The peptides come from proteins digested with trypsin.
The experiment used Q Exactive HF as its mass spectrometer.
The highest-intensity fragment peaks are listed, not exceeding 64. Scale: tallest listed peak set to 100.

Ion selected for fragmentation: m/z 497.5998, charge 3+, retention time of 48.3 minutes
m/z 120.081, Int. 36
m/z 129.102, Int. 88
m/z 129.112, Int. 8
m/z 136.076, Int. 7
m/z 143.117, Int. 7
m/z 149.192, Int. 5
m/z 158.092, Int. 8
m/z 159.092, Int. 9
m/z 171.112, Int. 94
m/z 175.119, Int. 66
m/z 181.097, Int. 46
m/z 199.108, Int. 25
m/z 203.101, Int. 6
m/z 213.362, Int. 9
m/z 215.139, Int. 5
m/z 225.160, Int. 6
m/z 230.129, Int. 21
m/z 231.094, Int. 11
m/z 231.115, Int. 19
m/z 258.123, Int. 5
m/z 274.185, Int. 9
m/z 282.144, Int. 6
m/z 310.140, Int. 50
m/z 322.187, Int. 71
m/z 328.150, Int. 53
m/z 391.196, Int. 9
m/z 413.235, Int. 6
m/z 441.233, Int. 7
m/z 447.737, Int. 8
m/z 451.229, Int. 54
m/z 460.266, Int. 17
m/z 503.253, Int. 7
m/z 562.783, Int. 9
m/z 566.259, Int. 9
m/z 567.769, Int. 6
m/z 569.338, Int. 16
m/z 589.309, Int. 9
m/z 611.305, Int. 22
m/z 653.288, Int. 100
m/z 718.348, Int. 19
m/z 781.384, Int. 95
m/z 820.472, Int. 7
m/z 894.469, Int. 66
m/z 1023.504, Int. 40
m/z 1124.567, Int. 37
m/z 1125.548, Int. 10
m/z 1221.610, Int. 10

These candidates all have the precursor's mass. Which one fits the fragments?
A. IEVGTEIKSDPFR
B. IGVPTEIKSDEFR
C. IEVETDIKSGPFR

IGVPTEIKSDEFR, labeled B. Matched ions (b and y): 2 for A, 15 for B and 2 for C.

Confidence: 99%
Labelled peaks: 653.288: y5, 781.384: y6, 171.112: b2, 322.187: y2, 894.469: y7, 175.119: y1, 451.229: y3, 328.150: internal-PTE, 310.140: internal-PTE-H2O, 181.097: internal-PT-H2O, 1023.504: y8, 1124.567: y9, 120.081: imm. F, 199.108: internal-PT, 611.305: y10++, 1221.610: y10, 566.259: y4, 562.783: y9++, 391.196: y6++, 158.092: y1-NH3, 447.737: y7++, 129.112: imm. R, 143.117: a2, 441.233: internal-PTEI, 503.253: y8-H2O++